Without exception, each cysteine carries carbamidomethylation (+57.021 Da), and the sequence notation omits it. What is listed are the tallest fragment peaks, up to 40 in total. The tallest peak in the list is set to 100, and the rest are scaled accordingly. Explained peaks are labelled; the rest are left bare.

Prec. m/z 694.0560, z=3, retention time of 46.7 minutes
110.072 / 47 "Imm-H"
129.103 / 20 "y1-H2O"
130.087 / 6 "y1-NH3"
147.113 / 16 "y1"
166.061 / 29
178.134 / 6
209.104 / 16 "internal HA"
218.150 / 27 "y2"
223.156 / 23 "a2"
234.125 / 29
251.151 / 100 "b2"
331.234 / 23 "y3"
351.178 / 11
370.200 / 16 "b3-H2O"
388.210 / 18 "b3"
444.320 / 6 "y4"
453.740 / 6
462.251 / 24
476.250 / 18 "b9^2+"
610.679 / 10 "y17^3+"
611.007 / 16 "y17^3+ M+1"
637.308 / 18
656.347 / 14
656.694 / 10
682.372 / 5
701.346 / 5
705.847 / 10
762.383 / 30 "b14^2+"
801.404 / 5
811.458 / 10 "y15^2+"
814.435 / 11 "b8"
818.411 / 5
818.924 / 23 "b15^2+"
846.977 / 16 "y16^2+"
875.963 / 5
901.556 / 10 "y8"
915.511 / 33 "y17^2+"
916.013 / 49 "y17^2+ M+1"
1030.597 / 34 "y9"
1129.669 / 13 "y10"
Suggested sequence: LHHAALNGHVEMVNLLLAK [0.99]
Molecular formula: C93H154N28O24S; Calculated mass: 2079.1411 Da; Explained intensity: 76%; Bonds covered: 12 of 18; Source protein: Serine/threonine-protein phosphatase 6 regulatory ankyrin repeat subunit B (ANKRD44, Q8N8A2); Protein positions: 144-162; Species: Homo sapiens; Neutral mass: 2079.146 Da; Residues whose order the peaks leave open: L1-H2, A5-G8, M12-N14

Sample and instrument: The sample was sourced from Homo sapiens. Tandem mass spectra were obtained by HCD.